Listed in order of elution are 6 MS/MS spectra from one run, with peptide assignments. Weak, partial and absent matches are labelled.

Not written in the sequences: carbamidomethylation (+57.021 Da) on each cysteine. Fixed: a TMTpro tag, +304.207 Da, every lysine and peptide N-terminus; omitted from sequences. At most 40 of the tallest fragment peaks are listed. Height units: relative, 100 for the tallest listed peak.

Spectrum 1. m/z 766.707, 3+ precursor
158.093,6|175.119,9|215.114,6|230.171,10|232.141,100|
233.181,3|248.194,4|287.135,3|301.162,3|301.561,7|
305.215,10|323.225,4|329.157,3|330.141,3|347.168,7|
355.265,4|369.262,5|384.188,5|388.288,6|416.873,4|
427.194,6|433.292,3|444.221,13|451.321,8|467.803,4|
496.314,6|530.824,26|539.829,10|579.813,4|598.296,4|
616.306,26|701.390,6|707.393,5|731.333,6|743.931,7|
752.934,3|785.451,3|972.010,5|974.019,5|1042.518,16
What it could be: not identified

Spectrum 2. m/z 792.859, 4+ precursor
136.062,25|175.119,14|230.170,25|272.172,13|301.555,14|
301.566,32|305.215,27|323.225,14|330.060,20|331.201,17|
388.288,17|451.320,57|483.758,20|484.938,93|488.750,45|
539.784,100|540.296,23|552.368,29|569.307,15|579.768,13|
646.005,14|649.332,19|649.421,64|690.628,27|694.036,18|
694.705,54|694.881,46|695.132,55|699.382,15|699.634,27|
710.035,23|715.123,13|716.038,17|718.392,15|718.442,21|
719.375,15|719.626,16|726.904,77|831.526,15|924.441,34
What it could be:
1. RAEHGSGLTRT[Phospho]PS[Phospho]S[Phospho]EEIS[Phospho]PTK	low
2. RAEHGS[Phospho]GLTRTPS[Phospho]S[Phospho]EEIS[Phospho]PTK	very low
These differ only in where the modification sits.
Peak labels for the first candidate: cleaved tag at 305.215, b3 2+ at 331.201, y1 at 451.320, y2 at 552.368, y3 at 649.421, y4-H3PO4 at 718.442, b11-H3PO4 2+ at 726.904, y5-H3PO4 at 831.526

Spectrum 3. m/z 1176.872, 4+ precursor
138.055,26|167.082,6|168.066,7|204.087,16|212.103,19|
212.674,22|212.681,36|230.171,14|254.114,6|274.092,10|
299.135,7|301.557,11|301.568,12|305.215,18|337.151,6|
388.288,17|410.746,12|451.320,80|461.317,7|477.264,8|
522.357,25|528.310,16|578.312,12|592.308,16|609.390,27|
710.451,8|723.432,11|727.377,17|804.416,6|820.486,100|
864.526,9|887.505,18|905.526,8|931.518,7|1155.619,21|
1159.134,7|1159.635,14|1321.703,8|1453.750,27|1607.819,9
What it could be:
1. RTPNNPGNPSNPGPPKT[Phospho]PENSLIVTNPSSTQPNSAK picked at isotope +2	low
2. RTPNNPGNPSNPGPPKTPENSLIVTNPS[Phospho]STQPNSAK picked at isotope +2	very low
3. RTPNNPGNPSNPGPPKTPENSLIVTNPSS[Phospho]TQPNSAK picked at isotope +2	very low
These differ only in where the modification sits.
Peak labels for the first candidate: int(PN) at 212.103, int(NPS) at 299.135, cleaved tag at 305.215, y5 2+ at 410.746, y1 at 451.320, b1 at 461.317, y2 at 522.357, b8 2+ at 578.312, y3 at 609.390, y4 at 723.432, b11 2+ at 727.377, b13 2+ at 804.416, y5 at 820.486, b5 at 887.505, y6-NH3 at 931.518, b8 at 1155.619, b17-H3PO4 2+ at 1159.134, b17-H3PO4 2+ isotope at 1159.635, b10-H2O at 1321.703, b11 at 1453.750, b13 at 1607.819

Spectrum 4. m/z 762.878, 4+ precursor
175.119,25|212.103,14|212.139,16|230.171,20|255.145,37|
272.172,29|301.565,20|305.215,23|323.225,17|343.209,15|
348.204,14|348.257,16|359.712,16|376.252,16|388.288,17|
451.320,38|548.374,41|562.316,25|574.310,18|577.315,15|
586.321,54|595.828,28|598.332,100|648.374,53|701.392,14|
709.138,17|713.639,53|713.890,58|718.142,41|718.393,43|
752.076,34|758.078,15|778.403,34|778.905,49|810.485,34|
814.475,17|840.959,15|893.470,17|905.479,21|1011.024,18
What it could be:
1. AADRLPNLAS[Phospho]PSAEGPPRPS[Phospho]PGTAPR picked at isotope +2	high
Modified residues: phosphorylation on S10 and phosphorylation on S20 | Formula: C118[13C]7H207N37[15N]2O45P2 | Calculated mass: 3045.4759 Da | Residues whose order the peaks leave open: A2-D3, L5-S20, P21-T23
Peak labels: y1 at 175.119, y2-NH3 at 255.145, y2 at 272.172, cleaved tag at 305.215, y3 at 343.209, a1 at 348.257, b4 2+ at 359.712, b1 at 376.252, b3 at 562.316, y12-H3PO4 2+ at 586.321, y6 at 598.332, b10-H3PO4 2+ at 648.374, b4-NH3 at 701.392, y16-H3PO4 2+ at 778.403, y16-H3PO4 2+ isotope at 778.905, b5-NH3 at 814.475

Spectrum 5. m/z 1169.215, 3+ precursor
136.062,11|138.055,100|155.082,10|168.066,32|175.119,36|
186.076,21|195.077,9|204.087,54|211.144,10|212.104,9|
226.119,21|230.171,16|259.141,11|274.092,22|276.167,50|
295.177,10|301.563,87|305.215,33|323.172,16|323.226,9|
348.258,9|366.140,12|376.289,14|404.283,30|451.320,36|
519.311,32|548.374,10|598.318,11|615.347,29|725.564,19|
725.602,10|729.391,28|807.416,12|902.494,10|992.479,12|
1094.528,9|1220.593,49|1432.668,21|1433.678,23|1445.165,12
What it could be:
1. VDNSSLTGESEPQTRS[Phospho]PDFTNENPLETR picked at isotope +1	moderate
2. VDNSSLTGESEPQT[Phospho]RSPDFTNENPLETR picked at isotope +1	very low
These differ only in where the modification sits.
Peak labels for the first candidate: y1 at 175.119, y2-NH3 at 259.141, y2 at 276.167, cleaved tag at 305.215, a1 at 376.289, b1 at 404.283, b2 at 519.311, y5-NH3 at 598.318, y5 at 615.347, y6 at 729.391, b5 at 807.416, b6-H2O at 902.494, y17-H3PO4 2+ at 992.479, y10 at 1220.593, y12 at 1432.668, y12 isotope at 1433.678

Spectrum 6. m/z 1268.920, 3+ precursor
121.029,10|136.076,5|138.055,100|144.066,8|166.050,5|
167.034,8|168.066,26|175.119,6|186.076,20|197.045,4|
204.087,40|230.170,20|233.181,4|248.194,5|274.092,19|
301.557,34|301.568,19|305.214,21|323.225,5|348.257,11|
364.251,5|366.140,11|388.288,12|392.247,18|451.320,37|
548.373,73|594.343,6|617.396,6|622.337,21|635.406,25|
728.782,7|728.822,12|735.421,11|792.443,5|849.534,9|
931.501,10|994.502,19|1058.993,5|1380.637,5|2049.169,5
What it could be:
1. STELGSDY[Phospho]YELSDSRGSAQES[Phospho]LDTISPK picked at isotope +1	very low
2. STELGSDYY[Phospho]ELSDSRGSAQES[Phospho]LDTISPK picked at isotope +1	very low
3. STELGSDY[Phospho]YELSDS[Phospho]RGSAQESLDTISPK picked at isotope +1	very low
4. STELGSDY[Phospho]YELSDSRGS[Phospho]AQESLDTISPK picked at isotope +1	very low
These differ only in where the modification sits.
Peak labels for the first candidate: immonium Y at 136.076, cleaved tag at 305.214, a1 at 364.251, b1 at 392.247, y1 at 451.320, y2 at 548.373, a3 at 594.343, y3-H2O at 617.396, b3 at 622.337, y3 at 635.406, b4 at 735.421, b5 at 792.443, y5 at 849.534, y15-H3PO4 2+ at 931.501, b7 at 994.502

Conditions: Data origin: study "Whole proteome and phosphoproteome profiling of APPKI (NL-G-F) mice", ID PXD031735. Taxonomy: Mus musculus. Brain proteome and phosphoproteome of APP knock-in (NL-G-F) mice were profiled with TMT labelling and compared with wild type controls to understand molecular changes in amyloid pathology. Sample details: material: brain. Digestion of the proteins employed trypsin. Fragmentation: HCD; instrument: Q Exactive HF.